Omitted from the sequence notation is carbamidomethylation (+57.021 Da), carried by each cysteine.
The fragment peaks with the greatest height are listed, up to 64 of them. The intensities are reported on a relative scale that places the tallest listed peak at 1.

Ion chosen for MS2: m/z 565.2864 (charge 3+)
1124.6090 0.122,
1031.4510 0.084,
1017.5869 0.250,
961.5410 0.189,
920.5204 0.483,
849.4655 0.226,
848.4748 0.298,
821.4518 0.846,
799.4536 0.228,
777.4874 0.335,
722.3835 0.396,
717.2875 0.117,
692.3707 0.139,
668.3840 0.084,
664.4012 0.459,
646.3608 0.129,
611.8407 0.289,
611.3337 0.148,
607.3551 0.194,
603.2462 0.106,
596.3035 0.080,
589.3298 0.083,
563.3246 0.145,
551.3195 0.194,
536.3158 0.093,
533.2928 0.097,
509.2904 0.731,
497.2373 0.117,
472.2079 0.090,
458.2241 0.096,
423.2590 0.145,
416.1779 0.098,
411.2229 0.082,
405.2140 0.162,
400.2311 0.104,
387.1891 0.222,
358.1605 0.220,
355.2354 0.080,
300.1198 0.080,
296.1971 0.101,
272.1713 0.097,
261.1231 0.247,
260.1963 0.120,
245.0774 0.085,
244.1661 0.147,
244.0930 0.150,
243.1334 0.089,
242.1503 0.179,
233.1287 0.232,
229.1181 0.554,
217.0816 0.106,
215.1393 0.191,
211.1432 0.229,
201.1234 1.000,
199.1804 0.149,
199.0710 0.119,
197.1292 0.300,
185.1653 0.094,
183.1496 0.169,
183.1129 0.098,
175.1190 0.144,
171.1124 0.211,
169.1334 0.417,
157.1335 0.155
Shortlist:
1. VAGDEMNEAIIQYIK	very strong, 99%
Formula: C74H120N18O25S
Monoisotopic mass: 1692.8393 Da
Error: -1.1 ppm
Cleavages seen: 9 of 14
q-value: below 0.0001
Protein's organism: Aquifex aeolicus
Residues the ladder does not order: V1-A2, G3-E5, E8-A9, I14-K15
Peak assignments: 171.1124: b2, 260.1963: y2, 423.2590: y3, 472.2079: b5, 551.3195: y4, 603.2462: b6, 611.8407: y10 2+, 664.4012: y5, 717.2875: b7, 777.4874: y6
Probably mixed in: IPVVDALFTR [z=2] - 175.1190: y1, 211.1432: b2, 536.3158: y4, 607.3551: y5, 722.3835: y6, 821.4518: y7, 920.5204: y8

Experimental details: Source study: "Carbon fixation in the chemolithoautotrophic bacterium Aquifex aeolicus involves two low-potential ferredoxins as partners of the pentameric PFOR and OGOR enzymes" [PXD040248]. Sample organism: Aquifex aeolicus. Sample details: strain: VF5; material: cells; medium: SME mineral medium with thiosulfate under H2/CO2; time: late exponential phase; extract: total protein extract (5% SDS), S-Trap digestion. Peptides were generated by digestion with trypsin. Data were collected with HCD fragmentation on Q Exactive.